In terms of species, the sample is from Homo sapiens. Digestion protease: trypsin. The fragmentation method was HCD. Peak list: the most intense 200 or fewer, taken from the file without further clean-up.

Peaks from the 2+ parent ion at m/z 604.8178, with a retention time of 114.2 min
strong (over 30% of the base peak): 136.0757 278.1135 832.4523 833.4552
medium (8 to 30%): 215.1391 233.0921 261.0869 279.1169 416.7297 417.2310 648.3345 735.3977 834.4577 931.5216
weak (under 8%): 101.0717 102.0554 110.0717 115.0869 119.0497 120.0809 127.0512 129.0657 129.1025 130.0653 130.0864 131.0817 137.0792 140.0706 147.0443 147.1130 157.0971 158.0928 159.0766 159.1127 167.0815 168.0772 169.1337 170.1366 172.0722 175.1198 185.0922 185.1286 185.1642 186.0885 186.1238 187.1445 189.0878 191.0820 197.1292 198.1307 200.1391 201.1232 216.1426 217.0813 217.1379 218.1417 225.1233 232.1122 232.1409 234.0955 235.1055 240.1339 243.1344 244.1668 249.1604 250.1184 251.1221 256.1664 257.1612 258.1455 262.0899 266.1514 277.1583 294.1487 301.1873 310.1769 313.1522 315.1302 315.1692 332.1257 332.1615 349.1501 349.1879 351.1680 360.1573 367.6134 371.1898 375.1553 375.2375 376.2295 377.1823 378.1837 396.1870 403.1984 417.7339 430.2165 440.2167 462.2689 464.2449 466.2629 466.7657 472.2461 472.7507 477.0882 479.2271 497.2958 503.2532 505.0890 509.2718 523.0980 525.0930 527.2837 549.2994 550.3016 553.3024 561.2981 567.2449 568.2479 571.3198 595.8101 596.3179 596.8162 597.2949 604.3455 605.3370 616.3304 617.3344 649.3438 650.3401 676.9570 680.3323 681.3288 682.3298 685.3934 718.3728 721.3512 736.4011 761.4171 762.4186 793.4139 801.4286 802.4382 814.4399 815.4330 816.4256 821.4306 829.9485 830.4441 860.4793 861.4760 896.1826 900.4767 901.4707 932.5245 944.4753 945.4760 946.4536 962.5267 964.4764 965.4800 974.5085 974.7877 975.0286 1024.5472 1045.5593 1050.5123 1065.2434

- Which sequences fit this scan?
  YNVPSVSSISR [secure]

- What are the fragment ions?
  136.08 is immonium Y, 137.08 is immonium Y 13C, 157.10 is internal-PS-CO, 158.09 is y1-NH3, 167.08 is internal-PS-H2O, 169.13 is internal-VP-CO, 170.14 is internal-VP-CO 13C, 175.12 is y1, 185.09 is internal-PS, 197.13 is internal-VP, 198.13 is internal-VP 13C, 201.12 is internal-SI, 250.12 is a2, 251.12 is a2 13C, 261.09 is b2-NH3, 262.09 is b2-NH3 13C, 266.15 is y5-H2O++, 278.11 is b2, 279.12 is b2 13C, 349.19 is a3, 360.16 is b3-NH3, 371.19 is internal-PSVS, 375.24 is y3, 377.18 is b3, 378.18 is b3 13C, 416.73 is y8++, 417.23 is y8++ 13C, 417.73 is y8++ 13C2, 462.27 is y4, 466.26 is y9++, 466.77 is y9++ 13C, 549.30 is y5, 550.30 is y5 13C, 595.81 is parent-H2O++, 718.37 is y7-NH3, 735.40 is y7, 736.40 is y7 13C, 814.44 is y8-H2O, 815.43 is y8-NH3, 832.45 is y8, 833.46 is y8 13C, 834.46 is y8 13C2, 931.52 is y9, 932.52 is y9 13C, 1045.56 is y10

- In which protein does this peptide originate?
  Paired box protein Pax-1 (PAX1, P15863), residues 209 to 219 (shared; other genes: 1).

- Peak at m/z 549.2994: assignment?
  m/z 549.2994 corresponds to y5, i.e. the last 5 residues (SSISR), charge 1+.